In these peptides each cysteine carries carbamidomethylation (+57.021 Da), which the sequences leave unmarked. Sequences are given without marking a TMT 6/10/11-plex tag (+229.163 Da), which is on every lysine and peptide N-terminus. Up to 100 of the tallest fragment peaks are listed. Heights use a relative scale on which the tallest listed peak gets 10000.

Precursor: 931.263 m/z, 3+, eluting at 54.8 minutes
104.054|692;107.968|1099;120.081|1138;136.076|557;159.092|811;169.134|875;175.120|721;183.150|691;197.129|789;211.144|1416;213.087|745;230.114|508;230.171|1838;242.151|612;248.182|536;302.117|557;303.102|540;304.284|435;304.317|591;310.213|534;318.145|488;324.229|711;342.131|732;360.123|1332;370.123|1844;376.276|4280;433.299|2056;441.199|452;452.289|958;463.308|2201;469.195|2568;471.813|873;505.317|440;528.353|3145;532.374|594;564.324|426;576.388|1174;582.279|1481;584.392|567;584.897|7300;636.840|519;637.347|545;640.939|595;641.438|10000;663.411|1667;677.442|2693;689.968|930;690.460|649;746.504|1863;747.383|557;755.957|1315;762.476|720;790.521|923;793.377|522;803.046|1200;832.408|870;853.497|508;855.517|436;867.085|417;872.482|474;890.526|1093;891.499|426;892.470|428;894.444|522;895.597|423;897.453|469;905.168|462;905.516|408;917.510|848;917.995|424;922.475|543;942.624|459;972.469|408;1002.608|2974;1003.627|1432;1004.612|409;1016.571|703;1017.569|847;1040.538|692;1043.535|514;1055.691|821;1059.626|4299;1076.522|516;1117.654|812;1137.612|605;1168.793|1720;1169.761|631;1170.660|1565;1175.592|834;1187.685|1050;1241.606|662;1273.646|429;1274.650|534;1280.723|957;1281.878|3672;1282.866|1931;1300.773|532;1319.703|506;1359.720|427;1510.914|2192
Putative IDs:
  KLNQLLLPLLQGPDITLSK | high
Modifications: only the fixed ones
Theoretical neutral mass: 2790.7555 Da
Explained intensity: 56%
Cleavages seen: 14 of 18
Organism: Rattus norvegicus
Peaks accounted for: 183.150 is int LP-CO, 211.144 is int LP, 213.087 is int PD, 230.171 is intact tag, 242.151 is int QL, 324.229 is int LLP, 376.276 is y(1), 452.289 is int PLLQ, 463.308 is y(2), 471.813 is b(4)++, 528.353 is b(5)++, 576.388 is y(3), 584.897 is b(6)++, 641.438 is b(7)++, 677.442 is y(4), 689.968 is b(8)++, 746.504 is b(9)++, 755.957 is y(12)++, 790.521 is y(5), 803.046 is b(10)++, 867.085 is b(11)++, 895.597 is b(12)++, 942.624 is b(4), 1002.608 is y(7), 1055.691 is b(5), 1059.626 is y(8), 1168.793 is b(6), 1170.660 is y(9)-NH3, 1187.685 is y(9), 1281.878 is b(7), 1300.773 is y(10), 1510.914 is y(12)

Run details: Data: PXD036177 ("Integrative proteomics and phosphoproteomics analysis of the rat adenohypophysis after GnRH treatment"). Species of origin: Rattus norvegicus. Experimental condition: material: adenohypophysis; multiplexed conditions: negative control and GnRH (gonadorelin) treated. Proteolytic enzyme: trypsin. Instrument: Q Exactive HF; fragmentation: HCD.